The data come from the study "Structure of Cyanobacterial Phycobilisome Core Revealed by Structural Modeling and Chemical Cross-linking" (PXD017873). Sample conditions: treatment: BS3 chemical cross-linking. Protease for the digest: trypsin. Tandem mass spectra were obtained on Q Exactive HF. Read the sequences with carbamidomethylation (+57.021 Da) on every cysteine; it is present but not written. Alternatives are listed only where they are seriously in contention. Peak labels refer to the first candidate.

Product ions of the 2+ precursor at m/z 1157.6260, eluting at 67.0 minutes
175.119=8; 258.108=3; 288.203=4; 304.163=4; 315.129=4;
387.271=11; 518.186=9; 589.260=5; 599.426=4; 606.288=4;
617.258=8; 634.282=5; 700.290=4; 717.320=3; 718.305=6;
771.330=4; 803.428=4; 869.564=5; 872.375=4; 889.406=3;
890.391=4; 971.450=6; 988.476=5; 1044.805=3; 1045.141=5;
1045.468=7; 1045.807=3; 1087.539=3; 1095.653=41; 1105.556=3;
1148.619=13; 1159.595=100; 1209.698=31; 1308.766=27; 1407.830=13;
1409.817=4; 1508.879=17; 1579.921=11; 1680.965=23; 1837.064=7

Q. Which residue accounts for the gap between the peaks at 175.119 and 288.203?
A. The two peaks differ by 113.084; this matches leucine or isoleucine (L/I), residue mass 113.084.

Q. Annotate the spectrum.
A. y1 (175.12); y2 (288.20); y3 (387.27); y5 (599.43); y8 (869.56); y10 (1095.65); y11 (1209.70); y12 (1308.77); y13 (1407.83); y14 (1508.88); y15 (1579.92); y16 (1680.97); y18 (1837.06); b2 (258.11); b3 (315.13); b6 (634.28); b11 (1105.56); b5-NH3 (518.19); b6-NH3 (617.26); b7-H2O (717.32); b7-NH3 (718.31); b9-H2O (889.41); b9-NH3 (890.39); b10-H2O (988.48); b11-H2O (1087.54); a6 (606.29); precursor-H2O++ (1148.62)

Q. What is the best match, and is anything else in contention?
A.
1) QEGYGVTATVVNPEGNVLVVIR: very strong, 99%

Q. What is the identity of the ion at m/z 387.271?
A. mz=387.271; ion=y3; description=the last 3 residues (VIR), charge 1+

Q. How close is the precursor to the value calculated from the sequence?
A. The calculated value is m/z 1157.6237, and the resulting error is +2.0 ppm.

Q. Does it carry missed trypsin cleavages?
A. No, none.